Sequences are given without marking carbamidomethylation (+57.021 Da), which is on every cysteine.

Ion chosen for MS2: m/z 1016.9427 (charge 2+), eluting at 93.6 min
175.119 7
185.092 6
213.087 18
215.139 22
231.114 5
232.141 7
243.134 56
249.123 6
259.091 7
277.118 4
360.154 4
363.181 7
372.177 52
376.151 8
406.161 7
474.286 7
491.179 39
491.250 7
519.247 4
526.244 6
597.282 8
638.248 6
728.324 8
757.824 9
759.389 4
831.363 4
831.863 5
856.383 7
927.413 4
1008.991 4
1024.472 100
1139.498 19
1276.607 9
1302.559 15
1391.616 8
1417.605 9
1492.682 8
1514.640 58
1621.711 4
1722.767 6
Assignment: IEEFPDYDPAGAMAYMGR
Match confidence: 99%
Molecular formula: C90H129N21O29S2 | Calculated mass: 2031.8706 Da | Error: +0.1 ppm | Explained intensity: 88% | Protein match: Glycosyl transferase, family 25 (Pden_2757, A1B5P7) | Location: 52-69 | Taxon: Paracoccus denitrificans | Measured neutral mass: 2031.871 Da | Order not shown by the fragments: I1-E2, P5-D6, G11-A12
Ions assigned: 175.12 y1; 232.14 y2; 363.18 y3; 526.24 y4; 597.28 y5; 728.32 y6; 856.38 y8; 927.41 y9; 1024.47 y10; 1139.50 y11; 1302.56 y12; 1514.64 y14; 757.82 y14²⁺; 831.36 y15²⁺; 243.13 b2; 372.18 b3; 519.25 b4; 215.14 a2; 491.25 a4; 185.09 int(PD-CO); 213.09 int(PD); 249.12 int(EF-CO); 259.09 int(EE); 277.12 int(EF); 360.15 int(FPD); 376.15 int(PDY); 406.16 int(EEF); 491.18 int(PDYD); 831.86 y15²⁺ 13C

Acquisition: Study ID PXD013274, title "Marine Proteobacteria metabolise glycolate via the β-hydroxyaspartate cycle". The sample was obtained from Paracoccus denitrificans PD1222. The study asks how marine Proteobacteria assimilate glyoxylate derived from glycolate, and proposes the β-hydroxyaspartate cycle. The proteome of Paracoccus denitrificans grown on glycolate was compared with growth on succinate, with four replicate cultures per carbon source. Recorded for this sample: strain: PD1222; material: cells; time: mid-exponential phase; extract: SDS lysate, tryptic peptides (SP3). enzyme=trypsin. Instrument = Q Exactive.